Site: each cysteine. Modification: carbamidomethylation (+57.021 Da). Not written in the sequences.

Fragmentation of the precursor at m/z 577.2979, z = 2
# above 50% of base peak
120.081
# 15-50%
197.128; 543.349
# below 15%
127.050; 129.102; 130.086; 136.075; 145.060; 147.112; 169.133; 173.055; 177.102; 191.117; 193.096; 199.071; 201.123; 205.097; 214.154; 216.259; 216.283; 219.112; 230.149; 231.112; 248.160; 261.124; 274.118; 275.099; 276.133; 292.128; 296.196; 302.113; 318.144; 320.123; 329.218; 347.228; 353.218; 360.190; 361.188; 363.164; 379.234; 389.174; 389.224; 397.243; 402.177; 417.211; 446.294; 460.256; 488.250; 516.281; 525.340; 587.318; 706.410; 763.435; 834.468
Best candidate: N(deam)GFAGYPVVTK
P(correct): 98%
Runners-up: none
Modified residues: deamidation on N1
Monoisotopic mass: 1152.5815 Da
Error: -0.2 ppm
Share of listed intensity explained: 88%
Cleavages seen: 9 of 10
Interpreted peaks: y1 = 147.112; y2 = 248.160; y3 = 347.228; y4 = 446.294; y5 = 543.349; y6 = 706.410; y7 = 763.435; y8 = 834.468; b2 = 173.055; b3 = 320.123; y1-H2O = 129.102; y1-NH3 = 130.086; y2-H2O = 230.149; y3-H2O = 329.218; y5-H2O = 525.340; b3-H2O = 302.113; a2 = 145.060; a3 = 292.128; internal-PV-CO = 169.133; internal-GF-CO = 177.102; internal-FA-CO = 191.117; internal-PV = 197.128; internal-VT = 201.123; internal-GF = 205.097; internal-FA = 219.112; internal-YP = 261.124; internal-GFA = 276.133; internal-PVV = 296.196; internal-GYP = 318.144; internal-YPV = 360.190; internal-PVVT = 397.243; internal-GYPV = 417.211; imm. F = 120.081; imm. Y = 136.075

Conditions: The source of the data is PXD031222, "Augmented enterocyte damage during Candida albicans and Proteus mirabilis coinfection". Species listed for the study: Candida albicans and Proteus mirabilis HI4320. Experimental condition: strain: HI4320; medium: KBM cell culture medium; treatment: none (unconditioned medium); time: 5 h. Protein digestion was performed with trypsin. Spectra were acquired on Q Exactive HF.